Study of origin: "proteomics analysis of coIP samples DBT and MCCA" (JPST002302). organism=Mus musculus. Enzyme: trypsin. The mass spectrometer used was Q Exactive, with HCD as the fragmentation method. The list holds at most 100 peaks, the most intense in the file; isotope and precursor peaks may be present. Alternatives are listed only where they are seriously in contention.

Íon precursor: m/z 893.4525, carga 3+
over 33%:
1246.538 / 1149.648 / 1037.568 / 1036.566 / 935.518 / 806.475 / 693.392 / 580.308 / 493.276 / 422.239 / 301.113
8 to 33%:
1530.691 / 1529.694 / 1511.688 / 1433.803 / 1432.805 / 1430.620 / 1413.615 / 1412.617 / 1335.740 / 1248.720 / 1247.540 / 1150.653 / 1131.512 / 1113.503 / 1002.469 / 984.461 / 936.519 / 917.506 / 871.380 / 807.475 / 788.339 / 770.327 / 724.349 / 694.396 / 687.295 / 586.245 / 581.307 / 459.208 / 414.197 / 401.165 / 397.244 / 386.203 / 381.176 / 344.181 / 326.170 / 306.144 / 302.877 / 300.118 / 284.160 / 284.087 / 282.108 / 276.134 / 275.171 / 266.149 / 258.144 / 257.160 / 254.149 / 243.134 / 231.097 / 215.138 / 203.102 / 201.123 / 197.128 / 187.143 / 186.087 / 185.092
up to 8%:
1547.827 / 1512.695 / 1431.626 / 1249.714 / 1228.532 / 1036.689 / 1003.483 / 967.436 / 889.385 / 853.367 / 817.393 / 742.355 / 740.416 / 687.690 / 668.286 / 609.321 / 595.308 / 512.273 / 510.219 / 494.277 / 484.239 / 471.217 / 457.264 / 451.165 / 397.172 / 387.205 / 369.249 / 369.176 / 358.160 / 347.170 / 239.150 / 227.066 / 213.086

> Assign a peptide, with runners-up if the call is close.
  GQDLGDTTTLEDPSVITEILSAFQK, probability 99%

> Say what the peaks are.
internal-PS (185.092); b2 (186.087); internal-TL-28 (187.143); internal-TL-18 (197.128); internal-LS (201.123); internal-TT (203.102); internal-DP (213.086); internal-TL (215.138); internal-TE (231.097); internal-LE (243.134); y2-18 (257.160); y2-17 (258.144); internal-PSV-18 (266.149); y2 (275.171); internal-FQ (276.134); internal-DPS-18 (282.108); b3-17 (284.087); internal-PSV (284.160); internal-DPS (300.118); b3 (301.113); internal-SAF (306.144); internal-TLE-18 (326.170); internal-TLE (344.181); internal-AFQ (347.170); internal-LED (358.160); a4 (386.203); b4-17 (397.172); internal-PSVI (397.244); internal-DLGD (401.165); b4 (414.197); y3 (422.239); internal-ITEI (457.264); internal-TLED (459.208); b5 (471.217); y4 (493.276); y4 13C (494.277); y5 (580.308); y5 13C (581.307); b6 (586.245); b7 (687.295); y6 (693.392); y6 13C (694.396); b8-18 (770.327); b8 (788.339); y7 (806.475); y7 13C (807.475); b9-18 (871.380); b9 (889.385); y8-18 (917.506); y8 (935.518); y8 13C (936.519); b10-18 (984.461); b10 (1002.469); y9 (1036.566); y9 13C (1037.568); b11-18 (1113.503); b11 (1131.512); y10 (1149.648); y10 13C (1150.653); b12-18 (1228.532); b12 (1246.538); b12 13C (1247.540); y11 (1248.720); y11 13C (1249.714); y12 (1335.740); b14-18 (1412.617); b14-18 13C (1413.615); b14 (1430.620); b14 13C (1431.626); y13 (1432.805); y13 13C (1433.803); b15-18 (1511.688); b15-18 13C (1512.695); b15 (1529.694); b15 13C (1530.691); y14 (1547.827)

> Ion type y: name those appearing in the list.
y2, y3, y4, y5, y6, y7, y8, y9, y10, y11, y12, y13 and y14.

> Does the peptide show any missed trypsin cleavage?
No site was missed.